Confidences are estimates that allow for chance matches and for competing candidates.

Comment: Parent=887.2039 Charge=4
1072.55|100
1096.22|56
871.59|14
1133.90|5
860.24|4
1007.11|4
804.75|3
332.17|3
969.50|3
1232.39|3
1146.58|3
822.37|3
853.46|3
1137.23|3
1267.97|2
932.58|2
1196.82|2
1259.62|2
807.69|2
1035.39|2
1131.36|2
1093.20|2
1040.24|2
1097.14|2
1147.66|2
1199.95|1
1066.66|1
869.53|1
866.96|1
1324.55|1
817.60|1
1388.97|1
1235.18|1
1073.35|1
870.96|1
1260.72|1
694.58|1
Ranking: {"M[Oxidation]IAPVLEELAADYEGKADILKLDVDENPSTAAK": "secure, 98%"}
Error: +0.2 ppm
Intensity explained: 80%
Bonds covered: 8 of 32
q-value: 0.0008
Precursor neutral mass: 3544.786 Da
Peaks accounted for:
332.17,b3
871.59,a8
932.58,y9
969.50,y27+++
1007.11,y28+++
1072.55,y30+++
1096.22,y31+++
1146.58,y11
1147.66,y11 isotope
1232.39,y23++
1267.97,y24++

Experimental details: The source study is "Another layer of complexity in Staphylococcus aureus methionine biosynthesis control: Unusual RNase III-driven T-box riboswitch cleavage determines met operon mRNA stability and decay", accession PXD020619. The sample comes from Staphylococcus aureus subsp. aureus str. Newman. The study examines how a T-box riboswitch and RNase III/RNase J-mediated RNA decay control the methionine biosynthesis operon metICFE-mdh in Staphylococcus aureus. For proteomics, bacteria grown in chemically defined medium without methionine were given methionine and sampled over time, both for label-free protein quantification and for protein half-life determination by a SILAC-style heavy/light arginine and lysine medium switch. Sample conditions: strain: Newman; material: cells; medium: chemically defined medium without methionine; treatment: methionine addition after methionine deprivation; dose: 10 mM methionine. Proteolysis: trypsin. Fragment m/z values are accurate only to about 0.5.